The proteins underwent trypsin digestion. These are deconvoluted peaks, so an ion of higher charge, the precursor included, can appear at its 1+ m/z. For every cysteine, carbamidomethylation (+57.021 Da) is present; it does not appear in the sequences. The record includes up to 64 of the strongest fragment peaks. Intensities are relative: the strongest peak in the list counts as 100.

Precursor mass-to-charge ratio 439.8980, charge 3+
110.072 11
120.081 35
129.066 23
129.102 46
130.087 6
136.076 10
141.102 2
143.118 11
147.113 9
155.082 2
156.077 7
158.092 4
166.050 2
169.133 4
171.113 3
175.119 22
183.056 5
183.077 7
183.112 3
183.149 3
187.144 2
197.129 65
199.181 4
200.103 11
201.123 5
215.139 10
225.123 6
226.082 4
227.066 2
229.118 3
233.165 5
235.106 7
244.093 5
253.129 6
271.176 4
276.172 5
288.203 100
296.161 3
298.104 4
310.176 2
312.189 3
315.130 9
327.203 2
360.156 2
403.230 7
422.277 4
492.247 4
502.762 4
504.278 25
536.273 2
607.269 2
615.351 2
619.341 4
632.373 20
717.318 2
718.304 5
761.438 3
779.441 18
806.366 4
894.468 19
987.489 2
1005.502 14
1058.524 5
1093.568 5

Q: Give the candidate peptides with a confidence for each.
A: (-17.03)-QLAQDTDKFLR (98%)

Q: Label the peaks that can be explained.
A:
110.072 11 unknown
120.081 35 immonium F
129.066 23 unknown
129.102 46 unknown
130.087 6 unknown
136.076 10 unknown
141.102 2 unknown
143.118 11 unknown
147.113 9 unknown
155.082 2 unknown
156.077 7 unknown
158.092 4 y1-NH3
166.050 2 unknown
169.133 4 unknown
171.113 3 unknown
175.119 22 y1
183.056 5 unknown
183.077 7 unknown
183.112 3 unknown
183.149 3 unknown
187.144 2 unknown
197.129 65 a2
199.181 4 unknown
200.103 11 int. AQ
201.123 5 unknown
215.139 10 unknown
225.123 6 b2
226.082 4 unknown
227.066 2 unknown
229.118 3 unknown
233.165 5 unknown
235.106 7 unknown
244.093 5 int. QD
253.129 6 unknown
271.176 4 y2-NH3
276.172 5 int. KF
288.203 100 y2
296.161 3 b3
298.104 4 unknown
310.176 2 unknown
312.189 3 unknown
315.130 9 int. AQD
327.203 2 unknown
360.156 2 unknown
403.230 7 unknown
422.277 4 unknown
492.247 4 int. TDKF
502.762 4 y8-H2O++
504.278 25 unknown
536.273 2 unknown
607.269 2 unknown
615.351 2 unknown
619.341 4 unknown
632.373 20 unknown
717.318 2 unknown
718.304 5 unknown
761.438 3 y6-H2O
779.441 18 y6
806.366 4 unknown
894.468 19 y7
987.489 2 unknown
1005.502 14 y8-NH3
1058.524 5 unknown
1093.568 5 y9

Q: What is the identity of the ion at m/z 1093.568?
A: m/z 1093.568 is labelled y9, which refers to the last 9 residues (AQDTDKFLR), charge 1+.

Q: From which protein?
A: Gastrula zinc finger protein XlCGF17.1-like (LOC113494887, A0A7E5VLL1, Trichoplusia ni), residues 103 to 113; the same sequence is also encoded elsewhere (other genes: 1).